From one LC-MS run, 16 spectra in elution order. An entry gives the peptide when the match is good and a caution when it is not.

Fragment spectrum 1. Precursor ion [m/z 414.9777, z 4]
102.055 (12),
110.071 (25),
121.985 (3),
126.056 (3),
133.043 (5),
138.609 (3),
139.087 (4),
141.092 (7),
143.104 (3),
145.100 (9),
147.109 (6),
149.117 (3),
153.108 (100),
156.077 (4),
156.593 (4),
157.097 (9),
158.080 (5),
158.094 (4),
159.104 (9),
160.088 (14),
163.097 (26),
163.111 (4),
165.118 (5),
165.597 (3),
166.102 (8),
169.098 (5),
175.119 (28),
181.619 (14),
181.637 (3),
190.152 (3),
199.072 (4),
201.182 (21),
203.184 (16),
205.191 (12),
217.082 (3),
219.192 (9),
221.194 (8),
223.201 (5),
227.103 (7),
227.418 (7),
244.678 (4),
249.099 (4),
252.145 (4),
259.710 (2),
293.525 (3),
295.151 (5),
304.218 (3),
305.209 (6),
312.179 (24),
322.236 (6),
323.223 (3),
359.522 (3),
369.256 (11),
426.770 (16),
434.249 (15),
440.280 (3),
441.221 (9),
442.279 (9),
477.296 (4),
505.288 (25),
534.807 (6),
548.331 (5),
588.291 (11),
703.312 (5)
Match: [iTRAQ8plex]-K[iTRAQ8plex]DTDFEHR picked at isotope +1 [very high]
Share of listed intensity explained: 28% | Cleavages seen: 7 of 7
Assignments:
E immonium	102.055
H immonium	110.071
y2++	156.593
y1-NH3	158.094
y1	175.119
y2-NH3	295.151
tag ion	305.209
y2	312.179
b1++	369.256
b2++	426.770
y3	441.221
b3++	477.296
b4++	534.807
y4	588.291
y5	703.312

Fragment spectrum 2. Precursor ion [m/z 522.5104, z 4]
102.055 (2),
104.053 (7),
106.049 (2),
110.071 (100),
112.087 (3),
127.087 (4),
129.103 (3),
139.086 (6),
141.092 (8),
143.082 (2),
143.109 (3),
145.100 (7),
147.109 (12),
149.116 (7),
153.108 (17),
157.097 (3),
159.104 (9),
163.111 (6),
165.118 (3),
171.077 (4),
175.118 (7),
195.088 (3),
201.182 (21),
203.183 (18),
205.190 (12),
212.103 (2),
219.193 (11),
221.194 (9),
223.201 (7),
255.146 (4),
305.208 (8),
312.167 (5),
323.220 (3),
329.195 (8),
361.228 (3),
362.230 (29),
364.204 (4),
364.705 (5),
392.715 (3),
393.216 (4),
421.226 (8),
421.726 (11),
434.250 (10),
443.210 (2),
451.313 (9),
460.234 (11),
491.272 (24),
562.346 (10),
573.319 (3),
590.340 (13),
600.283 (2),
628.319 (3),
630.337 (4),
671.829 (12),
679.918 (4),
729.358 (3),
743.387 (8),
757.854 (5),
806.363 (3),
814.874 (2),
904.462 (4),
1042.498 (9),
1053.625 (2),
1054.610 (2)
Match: [iTRAQ8plex]-GPNGDSGRP[Oxidation]GEP[Oxidation]GLMGPR [moderate]
Assignments:
E immonium	102.055
M immonium	104.053
R-NH3 immonium	112.087
y1	175.118
y2-NH3	255.146
y3-NH3	312.167
y3	329.195
b1	362.230
y4-NH3	443.210
y4	460.234
y12++	628.319
y6	630.337
y13++	671.829
y7	743.387
b13++	757.854
y16-NH3++	806.363
y16++	814.874
y10	1042.498

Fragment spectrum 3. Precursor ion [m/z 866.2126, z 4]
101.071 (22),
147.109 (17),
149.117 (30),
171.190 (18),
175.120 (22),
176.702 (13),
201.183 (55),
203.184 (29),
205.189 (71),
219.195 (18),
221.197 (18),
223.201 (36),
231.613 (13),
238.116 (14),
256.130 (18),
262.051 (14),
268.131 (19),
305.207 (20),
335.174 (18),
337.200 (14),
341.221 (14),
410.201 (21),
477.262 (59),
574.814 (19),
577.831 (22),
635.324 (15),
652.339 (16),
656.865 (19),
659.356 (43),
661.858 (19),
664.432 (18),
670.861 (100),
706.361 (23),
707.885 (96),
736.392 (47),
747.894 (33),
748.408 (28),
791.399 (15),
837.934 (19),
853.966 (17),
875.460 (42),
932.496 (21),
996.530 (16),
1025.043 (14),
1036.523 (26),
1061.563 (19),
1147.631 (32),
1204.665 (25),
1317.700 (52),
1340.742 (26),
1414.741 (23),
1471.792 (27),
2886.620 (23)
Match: unassigned

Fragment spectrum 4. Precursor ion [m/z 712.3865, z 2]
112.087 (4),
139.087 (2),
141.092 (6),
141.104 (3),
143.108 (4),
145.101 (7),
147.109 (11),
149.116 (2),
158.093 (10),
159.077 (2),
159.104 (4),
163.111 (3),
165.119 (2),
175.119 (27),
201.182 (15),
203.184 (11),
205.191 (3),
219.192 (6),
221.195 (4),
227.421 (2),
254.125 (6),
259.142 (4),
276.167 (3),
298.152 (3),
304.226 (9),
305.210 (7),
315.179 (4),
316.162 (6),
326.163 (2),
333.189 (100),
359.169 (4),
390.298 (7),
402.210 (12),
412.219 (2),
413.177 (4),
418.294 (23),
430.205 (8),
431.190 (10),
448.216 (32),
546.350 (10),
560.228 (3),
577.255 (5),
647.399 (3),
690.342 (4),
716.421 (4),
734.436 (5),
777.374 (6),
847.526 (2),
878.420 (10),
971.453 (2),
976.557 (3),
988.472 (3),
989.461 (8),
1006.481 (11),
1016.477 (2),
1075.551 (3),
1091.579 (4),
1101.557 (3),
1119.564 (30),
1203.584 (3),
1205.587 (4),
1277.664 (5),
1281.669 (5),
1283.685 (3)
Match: [iTRAQ8plex]-LQTSLEN[Deamidated]GTR [very high]
Share of listed intensity explained: 63% | Cleavages seen: 9 of 9
Assignments:
R-NH3 immonium	112.087
y1-NH3	158.093
int(GT)	159.077
y1	175.119
y2-NH3	259.142
y2	276.167
y3-H2O	315.179
y3-NH3	316.162
y3	333.189
a1	390.298
b1	418.294
y4-H2O	430.205
y4-NH3	431.190
y4	448.216
b2	546.350
y5-NH3	560.228
y5	577.255
b3	647.399
y6	690.342
b4-H2O	716.421
b4	734.436
y7	777.374
b5	847.526
y8	878.420
b6	976.557
y9-H2O	988.472
y9-NH3	989.461
y9	1006.481
b7	1091.579

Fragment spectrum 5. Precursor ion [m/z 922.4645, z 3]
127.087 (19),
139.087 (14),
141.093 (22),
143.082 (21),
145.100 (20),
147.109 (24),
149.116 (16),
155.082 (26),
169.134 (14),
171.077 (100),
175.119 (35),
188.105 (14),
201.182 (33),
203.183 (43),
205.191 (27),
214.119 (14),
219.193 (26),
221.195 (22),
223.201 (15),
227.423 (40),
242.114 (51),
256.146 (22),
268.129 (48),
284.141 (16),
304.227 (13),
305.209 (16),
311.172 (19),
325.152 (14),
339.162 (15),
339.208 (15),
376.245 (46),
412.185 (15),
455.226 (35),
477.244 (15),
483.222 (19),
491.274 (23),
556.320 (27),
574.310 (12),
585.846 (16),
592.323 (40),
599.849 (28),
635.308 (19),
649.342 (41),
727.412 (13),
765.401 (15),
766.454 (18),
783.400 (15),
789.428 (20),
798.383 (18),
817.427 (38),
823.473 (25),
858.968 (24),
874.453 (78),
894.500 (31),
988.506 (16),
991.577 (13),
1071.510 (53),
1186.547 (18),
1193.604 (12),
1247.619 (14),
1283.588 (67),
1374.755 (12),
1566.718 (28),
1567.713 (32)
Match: [iTRAQ8plex]-ASESSK[iTRAQ8plex]PWPDATTYSAGSASR picked at isotope +1 [very high]
Share of listed intensity explained: 29% | Cleavages seen: 10 of 20
Assignments:
y1	175.119
b1	376.245
y5	477.244
b3-H2O	574.310
b3	592.323
b6++	599.849
y7	635.308
y8	798.383
b11-NH3++	874.453
y11	1071.510
y12	1186.547
y13	1283.588
y15	1566.718
y15 M+1	1567.713

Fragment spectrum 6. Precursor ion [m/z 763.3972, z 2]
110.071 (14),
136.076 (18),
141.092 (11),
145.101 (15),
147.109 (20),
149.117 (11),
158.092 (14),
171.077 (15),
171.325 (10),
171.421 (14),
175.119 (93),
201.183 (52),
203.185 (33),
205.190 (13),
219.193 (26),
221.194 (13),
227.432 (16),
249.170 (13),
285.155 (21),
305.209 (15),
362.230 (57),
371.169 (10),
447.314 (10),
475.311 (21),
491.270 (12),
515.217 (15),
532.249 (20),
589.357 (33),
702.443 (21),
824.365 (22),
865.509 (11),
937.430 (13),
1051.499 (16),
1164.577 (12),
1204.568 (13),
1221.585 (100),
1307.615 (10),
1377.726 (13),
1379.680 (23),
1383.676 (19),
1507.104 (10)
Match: [iTRAQ8plex]-GLNIYEQNDR [very high]
Share of listed intensity explained: 41% | Cleavages seen: 7 of 9 | Species: Capra hircus
Assignments:
Y immonium	136.076
y1-NH3	158.092
y1	175.119
b1	362.230
b2	475.311
y4-NH3	515.217
y4	532.249
b3	589.357
b4	702.443
y6	824.365
b5	865.509
y7	937.430
y8	1051.499
y9	1164.577

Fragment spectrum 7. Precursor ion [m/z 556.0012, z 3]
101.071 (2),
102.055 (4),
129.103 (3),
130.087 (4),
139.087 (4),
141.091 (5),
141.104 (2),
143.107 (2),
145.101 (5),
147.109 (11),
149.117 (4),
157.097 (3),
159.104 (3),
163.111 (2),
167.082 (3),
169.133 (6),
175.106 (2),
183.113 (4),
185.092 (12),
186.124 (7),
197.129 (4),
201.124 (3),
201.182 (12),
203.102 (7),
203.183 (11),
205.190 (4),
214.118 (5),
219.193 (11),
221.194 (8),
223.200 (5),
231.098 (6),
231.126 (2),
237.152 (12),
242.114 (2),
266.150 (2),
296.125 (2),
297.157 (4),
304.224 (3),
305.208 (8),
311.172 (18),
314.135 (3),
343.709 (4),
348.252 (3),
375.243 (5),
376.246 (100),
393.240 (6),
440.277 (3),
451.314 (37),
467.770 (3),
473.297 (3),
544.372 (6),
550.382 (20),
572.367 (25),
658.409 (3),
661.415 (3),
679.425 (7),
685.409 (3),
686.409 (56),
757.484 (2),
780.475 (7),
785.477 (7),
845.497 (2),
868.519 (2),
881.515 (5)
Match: [iTRAQ8plex]-APVNVTTEVK[iTRAQ8plex] [very high]
Share of listed intensity explained: 69% | Cleavages seen: 9 of 9
Assignments:
E immonium	102.055
int(PV-CO)	169.133
int(TT-CO)	175.106
int(VT-H2O)	183.113
int(TT-H2O)	185.092
int(VN-CO)	186.124
int(PV)	197.129
int(VT)	201.124
int(TT)	203.102
int(VN)	214.118
int(TE)	231.098
tag ion	305.208
int(PVN)	311.172
a1	348.252
b1	376.246
y1	451.314
b2	473.297
a3	544.372
y2	550.382
b3	572.367
y3-H2O	661.415
y3	679.425
b4	686.409
a5	757.484
y4	780.475
b5	785.477
b6-H2O	868.519
y5	881.515

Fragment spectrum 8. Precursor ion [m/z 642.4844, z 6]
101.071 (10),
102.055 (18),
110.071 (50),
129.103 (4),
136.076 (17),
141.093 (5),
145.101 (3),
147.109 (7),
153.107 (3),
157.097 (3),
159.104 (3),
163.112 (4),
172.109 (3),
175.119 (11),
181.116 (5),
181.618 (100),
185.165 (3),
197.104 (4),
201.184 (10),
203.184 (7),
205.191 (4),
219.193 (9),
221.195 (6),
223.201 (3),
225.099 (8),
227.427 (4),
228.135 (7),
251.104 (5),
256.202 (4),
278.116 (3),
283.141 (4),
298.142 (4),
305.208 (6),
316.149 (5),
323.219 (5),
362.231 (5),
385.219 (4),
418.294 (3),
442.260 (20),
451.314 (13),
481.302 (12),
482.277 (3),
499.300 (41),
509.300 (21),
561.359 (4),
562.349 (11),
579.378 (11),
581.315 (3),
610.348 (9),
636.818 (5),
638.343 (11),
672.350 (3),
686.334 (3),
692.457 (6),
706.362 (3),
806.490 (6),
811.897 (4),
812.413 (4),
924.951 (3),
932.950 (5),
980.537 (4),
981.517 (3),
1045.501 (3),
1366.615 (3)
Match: unknown

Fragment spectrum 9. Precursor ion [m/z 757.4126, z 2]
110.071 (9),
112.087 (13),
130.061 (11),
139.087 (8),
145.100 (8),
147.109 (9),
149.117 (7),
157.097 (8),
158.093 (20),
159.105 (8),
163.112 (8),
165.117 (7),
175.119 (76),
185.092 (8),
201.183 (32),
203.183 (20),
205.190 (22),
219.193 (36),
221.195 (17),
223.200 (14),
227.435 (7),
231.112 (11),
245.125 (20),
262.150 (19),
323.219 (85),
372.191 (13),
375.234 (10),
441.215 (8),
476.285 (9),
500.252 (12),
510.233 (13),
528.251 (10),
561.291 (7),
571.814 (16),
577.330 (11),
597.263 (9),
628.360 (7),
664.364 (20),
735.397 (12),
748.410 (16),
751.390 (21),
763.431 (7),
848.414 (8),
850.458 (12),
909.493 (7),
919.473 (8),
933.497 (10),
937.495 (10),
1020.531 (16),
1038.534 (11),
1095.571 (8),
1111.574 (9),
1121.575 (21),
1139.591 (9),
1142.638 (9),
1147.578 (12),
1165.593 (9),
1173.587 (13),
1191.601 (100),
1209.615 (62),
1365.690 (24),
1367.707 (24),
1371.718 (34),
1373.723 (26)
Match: [iTRAQ8plex]-Q[Ammonia-loss]FLSSSTTISR [moderate]
Assignments:
R-NH3 immonium	112.087
y1-NH3	158.093
y1	175.119
y2-NH3	245.125
y2	262.150
y3	375.234
y4	476.285
y5	577.330
y6	664.364
precursor-H2O++	748.410
y7	751.390
b4	763.431
b5	850.458
a6	909.493
b6-H2O	919.473
y9-H2O	933.497
b6	937.495
b7-H2O	1020.531
b7	1038.534
b8-H2O	1121.575
b8	1139.591

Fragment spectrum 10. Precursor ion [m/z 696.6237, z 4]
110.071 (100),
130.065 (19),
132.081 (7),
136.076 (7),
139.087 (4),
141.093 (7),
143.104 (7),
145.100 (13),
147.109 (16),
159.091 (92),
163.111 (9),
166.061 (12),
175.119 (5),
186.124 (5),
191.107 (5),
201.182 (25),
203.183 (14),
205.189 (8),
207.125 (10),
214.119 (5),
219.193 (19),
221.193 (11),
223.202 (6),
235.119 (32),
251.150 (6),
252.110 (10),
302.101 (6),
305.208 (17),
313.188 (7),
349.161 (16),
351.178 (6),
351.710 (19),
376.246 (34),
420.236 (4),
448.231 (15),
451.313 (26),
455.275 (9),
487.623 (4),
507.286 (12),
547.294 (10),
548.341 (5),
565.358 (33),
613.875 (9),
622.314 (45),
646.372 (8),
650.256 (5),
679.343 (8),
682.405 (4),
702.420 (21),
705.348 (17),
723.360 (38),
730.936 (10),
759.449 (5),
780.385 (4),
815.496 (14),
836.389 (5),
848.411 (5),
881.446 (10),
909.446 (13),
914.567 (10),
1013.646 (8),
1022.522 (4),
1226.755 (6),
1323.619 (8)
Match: [iTRAQ8plex]-AMDTWLN[Deamidated]ADPHNVVVLHNK[iTRAQ8plex] [high] / [iTRAQ8plex]-AMDTWLNADPHNVVVLHNK[iTRAQ8plex] picked at isotope +1 [very low]
Share of listed intensity explained: 73% | Cleavages seen: 16 of 18 | Species: Capra hircus
Assignments (best match):
H immonium	110.071
W immonium	159.091
int(NV-CO)	186.124
int(PH-CO)	207.125
int(NV)	214.119
int(PH)	235.119
int(LH)	251.150
int(HN)	252.110
int(NVV)	313.188
int(PHN)	349.161
int(HNV)	351.178
y3++	351.710
b1	376.246
int(PHNV)	448.231
y1	451.313
y9+++	455.275
y10+++	487.623
b2	507.286
int(PHNVV)	547.294
y2-NH3	548.341
y2	565.358
y8++	613.875
b3	622.314
y9++	682.405
y3	702.420
b4-H2O	705.348
b4	723.360
y10++	730.936
y4	815.496
b12++	836.389
a5	881.446
b5	909.446
y5	914.567
y6	1013.646
b6	1022.522
y8	1226.755
b9	1323.619

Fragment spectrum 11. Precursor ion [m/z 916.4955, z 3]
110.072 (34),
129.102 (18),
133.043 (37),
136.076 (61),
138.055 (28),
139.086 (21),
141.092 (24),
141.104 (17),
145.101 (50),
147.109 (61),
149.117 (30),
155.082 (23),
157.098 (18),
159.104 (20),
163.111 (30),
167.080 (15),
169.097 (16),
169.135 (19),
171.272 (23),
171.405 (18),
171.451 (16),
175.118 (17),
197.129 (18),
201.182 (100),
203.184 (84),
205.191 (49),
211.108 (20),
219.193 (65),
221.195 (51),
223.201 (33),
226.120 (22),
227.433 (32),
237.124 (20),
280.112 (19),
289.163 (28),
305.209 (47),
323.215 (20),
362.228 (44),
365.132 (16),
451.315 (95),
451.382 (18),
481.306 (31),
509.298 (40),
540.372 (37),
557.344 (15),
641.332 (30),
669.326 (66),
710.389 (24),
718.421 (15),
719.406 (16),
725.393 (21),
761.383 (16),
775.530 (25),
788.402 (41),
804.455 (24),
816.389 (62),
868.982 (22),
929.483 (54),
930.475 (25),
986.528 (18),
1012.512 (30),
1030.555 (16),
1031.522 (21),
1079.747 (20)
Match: [iTRAQ8plex]-GFC[Carbamidomethyl]FITYTDEEPVK[iTRAQ8plex]K[iTRAQ8plex] picked at isotope +1 [very high]
Share of listed intensity explained: 35% | Cleavages seen: 7 of 14 | Species: Capra hircus
Assignments:
C(cam) immonium	133.043
Y immonium	136.076
tag ion	305.209
b1	362.228
y1	451.315
a2	481.306
b2	509.298
y4++	540.372
a3	641.332
b3	669.326
y7-NH3++	718.421
a4	788.402
b4	816.389
b5	929.483
b6-H2O	1012.512
y12-H2O++	1030.555
y4	1079.747

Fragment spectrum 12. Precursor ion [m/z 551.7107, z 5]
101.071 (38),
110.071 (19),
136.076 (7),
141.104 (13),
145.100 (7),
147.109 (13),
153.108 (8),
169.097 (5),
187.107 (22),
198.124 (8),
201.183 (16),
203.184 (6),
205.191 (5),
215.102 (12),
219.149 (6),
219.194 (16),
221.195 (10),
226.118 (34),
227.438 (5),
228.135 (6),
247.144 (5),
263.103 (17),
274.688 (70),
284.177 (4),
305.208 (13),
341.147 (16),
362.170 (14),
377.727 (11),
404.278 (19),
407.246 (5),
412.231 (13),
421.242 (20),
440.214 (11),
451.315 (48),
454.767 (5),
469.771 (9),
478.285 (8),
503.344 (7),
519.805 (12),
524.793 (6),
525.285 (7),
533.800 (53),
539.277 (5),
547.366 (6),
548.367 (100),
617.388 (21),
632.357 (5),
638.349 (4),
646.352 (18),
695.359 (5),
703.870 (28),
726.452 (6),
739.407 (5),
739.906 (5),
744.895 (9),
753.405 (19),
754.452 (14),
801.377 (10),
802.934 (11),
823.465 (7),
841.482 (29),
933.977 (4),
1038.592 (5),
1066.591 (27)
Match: [iTRAQ8plex]-VVNHSPQPQN[Deamidated]VVFDVQIPK[iTRAQ8plex] [very high]
Share of listed intensity explained: 79% | Cleavages seen: 14 of 18
Assignments:
Q immonium	101.071
H immonium	110.071
int(N[Deamidated]V-CO)	187.107
int(PQ-CO)	198.124
int(N[Deamidated]V)	215.102
int(VF-CO)	219.149
int(PQ)	226.118
int(VQ)	228.135
int(VF)	247.144
int(FD)	263.103
y2++	274.688
int(VFD)	362.170
b4++	377.727
b1	404.278
b5-H2O++	412.231
b5++	421.242
int(PQN[Deamidated]V)	440.214
y1	451.315
b6++	469.771
b2	503.344
b7-H2O++	524.793
b7-NH3++	525.285
b7++	533.800
int(PQN[Deamidated]VV)	539.277
y2	548.367
b3	617.388
b9++	646.352
b10-NH3++	695.359
b10++	703.870
a4	726.452
b11-NH3++	744.895
b11++	753.405
b4	754.452
b12++	802.934
b5-H2O	823.465
b5	841.482
b14++	933.977
a7	1038.592
b7	1066.591

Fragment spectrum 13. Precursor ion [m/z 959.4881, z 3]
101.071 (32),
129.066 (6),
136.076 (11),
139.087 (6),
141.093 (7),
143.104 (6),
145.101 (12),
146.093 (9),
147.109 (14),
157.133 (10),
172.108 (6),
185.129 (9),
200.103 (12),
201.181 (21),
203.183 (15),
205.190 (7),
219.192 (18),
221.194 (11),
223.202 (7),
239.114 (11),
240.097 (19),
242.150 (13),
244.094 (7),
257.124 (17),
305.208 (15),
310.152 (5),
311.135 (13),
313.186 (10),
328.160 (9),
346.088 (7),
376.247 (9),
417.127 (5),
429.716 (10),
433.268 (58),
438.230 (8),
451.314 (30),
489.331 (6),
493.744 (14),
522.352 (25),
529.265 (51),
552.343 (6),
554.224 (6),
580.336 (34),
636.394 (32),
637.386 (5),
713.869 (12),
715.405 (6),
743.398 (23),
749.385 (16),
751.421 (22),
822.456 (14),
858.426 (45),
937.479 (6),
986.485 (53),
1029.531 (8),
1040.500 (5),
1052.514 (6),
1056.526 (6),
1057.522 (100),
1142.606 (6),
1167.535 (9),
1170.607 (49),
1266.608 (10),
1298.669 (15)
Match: [iTRAQ8plex]-QFYDQALQQAIVDDDAN[Deamidated]NAK[iTRAQ8plex] [high] / [iTRAQ8plex]-QFYDQALQQAIVDDDANN[Deamidated]AK[iTRAQ8plex] [very low]
Share of listed intensity explained: 69% | Cleavages seen: 17 of 19
Assignments (best match):
Q immonium	101.071
Y immonium	136.076
int(AL-CO)	157.133
int(QA-CO)	172.108
int(AL)	185.129
int(QA)	200.103
int(LQ)	242.150
int(QQ)	257.124
tag ion	305.208
int(FY)	311.135
int(QAL)	313.186
int(QQA)	328.160
int(DDD)	346.088
b1	433.268
y1	451.314
y2	522.352
a2	552.343
int(FYDQ)	554.224
b2	580.336
y3	636.394
a3	715.405
b3	743.398
y4	751.421
y5	822.456
b4	858.426
y6	937.479
b5	986.485
a6	1029.531
b6-NH3	1040.500
y7	1052.514
b6	1057.522
a7	1142.606
y8	1167.535
b7	1170.607
y9	1266.608
b8	1298.669

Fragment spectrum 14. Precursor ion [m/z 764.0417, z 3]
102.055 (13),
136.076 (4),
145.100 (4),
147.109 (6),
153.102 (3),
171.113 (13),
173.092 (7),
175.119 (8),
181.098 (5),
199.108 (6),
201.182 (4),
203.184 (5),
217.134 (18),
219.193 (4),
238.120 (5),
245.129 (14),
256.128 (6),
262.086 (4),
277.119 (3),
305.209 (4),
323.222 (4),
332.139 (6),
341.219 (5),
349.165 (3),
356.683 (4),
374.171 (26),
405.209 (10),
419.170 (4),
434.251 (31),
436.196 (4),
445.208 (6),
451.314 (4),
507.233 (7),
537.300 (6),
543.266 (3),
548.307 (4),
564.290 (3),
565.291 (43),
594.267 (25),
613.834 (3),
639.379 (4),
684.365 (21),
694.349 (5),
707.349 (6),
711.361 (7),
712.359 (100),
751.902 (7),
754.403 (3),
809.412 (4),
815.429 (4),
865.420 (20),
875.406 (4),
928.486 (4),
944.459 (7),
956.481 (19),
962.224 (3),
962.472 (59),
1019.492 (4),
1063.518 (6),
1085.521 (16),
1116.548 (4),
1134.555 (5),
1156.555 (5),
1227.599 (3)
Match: [iTRAQ8plex]-EMFPFEAATPTGISASC[Propionamide]R [high]
Share of listed intensity explained: 83% | Cleavages seen: 16 of 17 | Species: Capra hircus
Assignments:
E immonium	102.055
int(GI)	171.113
int(AT)	173.092
y1	175.119
int(TP-H2O)	181.098
int(TP)	199.108
int(FP-CO)	217.134
int(PTG-H2O)	238.120
int(FP)	245.129
int(PTG)	256.128
int(SC[Propionamide])	262.086
int(FE)	277.119
y2-NH3	332.139
y2	349.165
y7-NH3++	374.171
y3-NH3	419.170
b1	434.251
y3	436.196
int(PFEA)	445.208
y4	507.233
a2	537.300
b2	565.291
y5	594.267
a3	684.365
b3-H2O	694.349
y6	707.349
b3	712.359
b4	809.412
y8	865.420
a5	928.486
y9-H2O	944.459
b5	956.481
y9	962.472
y10	1063.518
b6	1085.521
y11-H2O	1116.548
y11	1134.555
b7	1156.555
b8	1227.599

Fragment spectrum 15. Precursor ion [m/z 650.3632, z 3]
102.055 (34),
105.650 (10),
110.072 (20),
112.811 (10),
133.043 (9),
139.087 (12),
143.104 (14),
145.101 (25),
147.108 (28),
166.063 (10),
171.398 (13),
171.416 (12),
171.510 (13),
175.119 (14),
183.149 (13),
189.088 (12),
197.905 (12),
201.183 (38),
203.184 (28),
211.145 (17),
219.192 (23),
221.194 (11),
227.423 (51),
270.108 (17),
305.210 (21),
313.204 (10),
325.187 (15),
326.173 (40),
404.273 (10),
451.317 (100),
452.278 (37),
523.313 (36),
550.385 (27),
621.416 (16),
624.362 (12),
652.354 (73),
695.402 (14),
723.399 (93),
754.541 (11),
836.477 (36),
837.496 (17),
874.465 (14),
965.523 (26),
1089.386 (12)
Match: [iTRAQ8plex]-FAEALEFN[Deamidated]TAVK[iTRAQ8plex] [high]
Share of listed intensity explained: 51% | Cleavages seen: 10 of 11
Assignments:
E immonium	102.055
tag ion	305.210
y1	451.317
b1	452.278
b2	523.313
y2	550.385
y3	621.416
a3	624.362
b3	652.354
a4	695.402
b4	723.399
b5	836.477
y5	837.496
b6	965.523

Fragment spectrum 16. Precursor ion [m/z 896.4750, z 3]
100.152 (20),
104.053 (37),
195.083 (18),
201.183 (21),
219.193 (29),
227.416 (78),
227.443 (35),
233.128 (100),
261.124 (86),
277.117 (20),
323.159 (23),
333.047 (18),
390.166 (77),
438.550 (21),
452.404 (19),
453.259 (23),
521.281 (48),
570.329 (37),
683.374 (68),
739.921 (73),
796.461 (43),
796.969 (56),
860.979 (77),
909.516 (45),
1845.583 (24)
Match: [iTRAQ8plex]-TN[Deamidated]GK[iTRAQ8plex]EPELLEPIPYEFMA [low] / [iTRAQ8plex]-TN[Deamidated]GK[iTRAQ8plex]EPELLEPLPYEFMA [low]
Assignments (best match):
M immonium	104.053
int(PYE)	390.166
b2	521.281
b5++	570.329
b7++	683.374
b8++	739.921
b9++	796.461
b9++ M+1	796.969
b10++	860.979
b11++	909.516

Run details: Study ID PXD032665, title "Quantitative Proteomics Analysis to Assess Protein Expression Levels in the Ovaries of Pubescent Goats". Origin (species): Capra hircus. Experimental condition: strain: Anhui white goat; material: ovary; itraq mix: prepubertal and pubertal ovaries. Enzyme used for proteolysis: trypsin. Which instrument? Q Exactive HF.